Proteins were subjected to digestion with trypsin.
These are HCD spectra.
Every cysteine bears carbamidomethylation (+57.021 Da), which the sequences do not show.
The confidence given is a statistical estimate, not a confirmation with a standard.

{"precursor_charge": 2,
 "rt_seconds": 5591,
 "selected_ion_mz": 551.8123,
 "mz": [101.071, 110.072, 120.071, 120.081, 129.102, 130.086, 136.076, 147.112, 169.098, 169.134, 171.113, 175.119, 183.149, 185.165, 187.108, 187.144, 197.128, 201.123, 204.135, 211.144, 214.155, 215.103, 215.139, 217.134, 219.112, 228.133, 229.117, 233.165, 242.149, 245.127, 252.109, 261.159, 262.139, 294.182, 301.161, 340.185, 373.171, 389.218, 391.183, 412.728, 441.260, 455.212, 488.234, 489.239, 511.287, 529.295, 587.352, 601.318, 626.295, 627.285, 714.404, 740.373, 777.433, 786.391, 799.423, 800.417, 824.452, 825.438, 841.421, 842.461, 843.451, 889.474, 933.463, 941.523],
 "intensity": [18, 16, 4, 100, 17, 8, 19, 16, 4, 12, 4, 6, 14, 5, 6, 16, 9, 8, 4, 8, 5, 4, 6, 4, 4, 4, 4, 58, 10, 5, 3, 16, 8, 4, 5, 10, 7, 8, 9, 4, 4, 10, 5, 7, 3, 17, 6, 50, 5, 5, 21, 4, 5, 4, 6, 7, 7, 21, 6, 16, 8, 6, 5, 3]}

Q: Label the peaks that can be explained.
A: 147.112 [y_1], 262.139 [y_2], 391.183 [y_3], 601.318 [y_5], 301.161 [y_5^2], 714.404 [y_6], 842.461 [y_7], 261.159 [b_2], 389.218 [b_3], 129.102 [y_1-H2O], 130.086 [y_1-NH3], 373.171 [y_3-H2O], 825.438 [y_7-NH3], 412.728 [y_7-H2O^2], 824.452 [b_7-NH3], 233.165 [a_2], 183.149 [int LP-CO], 211.144 [int LP], 214.155 [int LQ-CO], 242.149 [int LQ], 340.185 [int PIE], 455.212 [int PIED], 101.071 [immonium Q], 120.081 [immonium F]

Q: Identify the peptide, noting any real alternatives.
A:
#1 FLQLPIEDK [99%]

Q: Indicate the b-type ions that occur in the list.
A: b2 and b3.

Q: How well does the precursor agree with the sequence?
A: The deviation from the calculated m/z of 551.8108 is +2.8 ppm.

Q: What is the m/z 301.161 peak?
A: The peak at m/z 301.161 is assigned to y_5^2, which represents the last 5 residues (PIEDK), charge 2+.

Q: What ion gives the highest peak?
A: That peak, m/z 120.081, is immonium F: the immonium ion of phenylalanine.